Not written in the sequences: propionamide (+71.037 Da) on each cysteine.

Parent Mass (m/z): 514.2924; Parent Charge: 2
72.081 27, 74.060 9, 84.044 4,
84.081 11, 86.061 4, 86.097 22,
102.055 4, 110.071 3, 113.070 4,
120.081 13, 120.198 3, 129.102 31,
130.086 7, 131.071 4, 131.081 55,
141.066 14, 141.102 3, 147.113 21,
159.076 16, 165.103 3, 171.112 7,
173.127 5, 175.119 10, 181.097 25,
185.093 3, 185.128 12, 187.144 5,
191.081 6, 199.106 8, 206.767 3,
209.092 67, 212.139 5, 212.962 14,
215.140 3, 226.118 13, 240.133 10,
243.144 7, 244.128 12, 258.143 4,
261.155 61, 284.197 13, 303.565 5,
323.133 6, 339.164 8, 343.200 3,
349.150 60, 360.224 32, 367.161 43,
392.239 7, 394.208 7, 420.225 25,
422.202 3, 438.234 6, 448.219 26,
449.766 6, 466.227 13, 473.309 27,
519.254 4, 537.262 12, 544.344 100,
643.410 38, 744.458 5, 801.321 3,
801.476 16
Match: EPGTVALVNK
Conf.: 99%
Formula: C45H78N12O15 | Explained intensity: 72% | Backbone bonds with an ion: 9 of 9 | Source protein: GrpE protein homolog 1, mitochondrial (GRPEL1, Q3SZC1) | Protein positions: 187-196 | Organism: Bos taurus | Residues whose order the peaks leave open: none
Assigned peaks:
544.344,y5
209.092,b2-H2O
261.155,y2
131.081,internal GT-CO
367.161,b4-H2O
643.410,y6
360.224,y3
129.102,y1-H2O
72.081,imm(V)
473.309,y4
86.097,imm(L/I)
147.113,y1
801.476,y8
159.076,internal GT
141.066,internal GT-H2O
466.227,b5-H2O
284.197,internal VAL
244.128,y2-NH3
185.128,internal AL
537.262,b6-H2O
84.081,imm(K-NH3)
240.133,internal GTV-H2O
74.060,imm(T)
199.106,a2
130.086,y1-NH3
171.112,internal VA
392.239,y8-H2O 2+
243.144,y2-H2O
449.766,y9 2+
744.458,y7
102.055,a1
84.044,imm(E-H2O)
258.143,internal GTV
343.200,y3-NH3

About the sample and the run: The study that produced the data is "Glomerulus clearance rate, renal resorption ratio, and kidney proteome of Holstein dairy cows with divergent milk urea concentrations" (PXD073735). The biological source of the sample is Bos taurus. Recorded for this sample: strain: German Holstein; material: kidney cortex and medulla; medium: total mixed ration, 15% crude protein. Digestion enzyme: trypsin. Acquisition was done on Q Exactive HF.